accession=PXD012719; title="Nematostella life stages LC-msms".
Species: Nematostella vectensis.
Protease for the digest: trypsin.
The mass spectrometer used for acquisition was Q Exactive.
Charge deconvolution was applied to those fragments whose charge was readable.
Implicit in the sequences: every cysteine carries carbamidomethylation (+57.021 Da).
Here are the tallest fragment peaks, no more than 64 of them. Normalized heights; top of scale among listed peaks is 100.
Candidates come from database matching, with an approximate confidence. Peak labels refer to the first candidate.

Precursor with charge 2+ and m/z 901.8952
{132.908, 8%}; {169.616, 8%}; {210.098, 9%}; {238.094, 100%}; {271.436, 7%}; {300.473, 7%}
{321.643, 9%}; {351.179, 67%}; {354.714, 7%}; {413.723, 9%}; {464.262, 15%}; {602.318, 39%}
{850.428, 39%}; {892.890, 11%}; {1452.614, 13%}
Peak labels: 210.10 (a2) | 238.09 (b2) | 351.18 (b3) | 464.26 (b4) | 602.32 (y6) | 892.89 (precursor-H2O++) | 1452.61 (y14)
Top candidate: [+43.0058]-GHIISDGGCTCPGDVSK 0.35 or none of these 0.65